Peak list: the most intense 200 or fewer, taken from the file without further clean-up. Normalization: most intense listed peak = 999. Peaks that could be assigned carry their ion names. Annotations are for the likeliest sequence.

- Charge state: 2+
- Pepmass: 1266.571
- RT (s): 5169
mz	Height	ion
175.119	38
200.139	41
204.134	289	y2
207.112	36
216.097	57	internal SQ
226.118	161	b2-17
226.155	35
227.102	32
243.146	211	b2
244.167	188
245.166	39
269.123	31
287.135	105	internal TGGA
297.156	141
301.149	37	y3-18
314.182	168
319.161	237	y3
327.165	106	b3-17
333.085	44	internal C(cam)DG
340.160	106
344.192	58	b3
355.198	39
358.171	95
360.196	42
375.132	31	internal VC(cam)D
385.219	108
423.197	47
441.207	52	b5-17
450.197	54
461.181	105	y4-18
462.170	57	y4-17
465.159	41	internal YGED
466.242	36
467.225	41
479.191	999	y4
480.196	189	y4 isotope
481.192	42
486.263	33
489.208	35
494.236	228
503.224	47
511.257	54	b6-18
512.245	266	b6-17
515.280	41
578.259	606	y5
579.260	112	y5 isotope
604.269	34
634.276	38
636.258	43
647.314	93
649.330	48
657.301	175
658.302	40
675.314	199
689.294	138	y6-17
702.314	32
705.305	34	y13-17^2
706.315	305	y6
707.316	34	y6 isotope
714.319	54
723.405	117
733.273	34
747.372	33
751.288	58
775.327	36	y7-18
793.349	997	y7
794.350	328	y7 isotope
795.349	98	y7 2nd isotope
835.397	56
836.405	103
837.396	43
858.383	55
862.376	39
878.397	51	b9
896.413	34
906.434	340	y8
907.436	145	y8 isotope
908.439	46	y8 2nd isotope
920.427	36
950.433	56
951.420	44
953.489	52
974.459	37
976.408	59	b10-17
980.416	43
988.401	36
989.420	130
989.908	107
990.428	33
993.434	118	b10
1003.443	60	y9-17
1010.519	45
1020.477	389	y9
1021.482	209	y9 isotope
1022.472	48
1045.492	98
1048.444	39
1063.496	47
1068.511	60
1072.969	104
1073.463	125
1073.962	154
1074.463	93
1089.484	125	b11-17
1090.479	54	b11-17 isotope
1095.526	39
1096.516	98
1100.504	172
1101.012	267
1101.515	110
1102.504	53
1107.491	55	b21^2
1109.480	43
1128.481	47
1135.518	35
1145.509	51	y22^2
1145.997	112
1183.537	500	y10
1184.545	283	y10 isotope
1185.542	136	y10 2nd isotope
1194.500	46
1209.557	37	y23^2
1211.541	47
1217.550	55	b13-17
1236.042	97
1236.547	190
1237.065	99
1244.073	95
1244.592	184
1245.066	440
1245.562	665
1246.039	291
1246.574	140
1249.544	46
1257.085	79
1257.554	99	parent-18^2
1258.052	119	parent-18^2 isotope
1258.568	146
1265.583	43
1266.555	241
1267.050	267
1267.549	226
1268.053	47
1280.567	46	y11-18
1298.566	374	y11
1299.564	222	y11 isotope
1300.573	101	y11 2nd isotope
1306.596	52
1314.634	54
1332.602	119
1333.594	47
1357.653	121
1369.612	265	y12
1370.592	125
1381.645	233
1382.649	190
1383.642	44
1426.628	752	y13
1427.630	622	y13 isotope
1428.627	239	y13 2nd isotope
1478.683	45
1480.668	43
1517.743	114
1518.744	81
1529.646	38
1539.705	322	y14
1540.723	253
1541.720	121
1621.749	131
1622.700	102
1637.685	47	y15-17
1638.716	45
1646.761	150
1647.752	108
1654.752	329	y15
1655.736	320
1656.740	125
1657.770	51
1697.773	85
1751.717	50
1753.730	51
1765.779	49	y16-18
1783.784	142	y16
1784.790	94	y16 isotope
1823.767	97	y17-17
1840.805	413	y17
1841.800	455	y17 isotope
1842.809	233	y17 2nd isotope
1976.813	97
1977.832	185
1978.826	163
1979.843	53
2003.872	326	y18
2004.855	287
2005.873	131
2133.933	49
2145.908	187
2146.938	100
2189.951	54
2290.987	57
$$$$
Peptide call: (carb)-AKTGGAYGEDLGADYNLSQVC(cam)DGK
Estimated confidence: favoured
Alternatives: AK(carb)TGGAYGEDLGADYNLSQVC(cam)DGK, outside chance
The doubt is over which residue is modified.
Observed mass: 2531.127 Da

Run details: In terms of species, the sample is from Homo sapiens. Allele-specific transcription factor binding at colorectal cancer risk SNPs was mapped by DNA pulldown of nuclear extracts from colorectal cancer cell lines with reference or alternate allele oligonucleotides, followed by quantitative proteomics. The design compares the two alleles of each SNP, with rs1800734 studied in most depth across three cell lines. Proteolysis was carried out with trypsin. These are HCD spectra.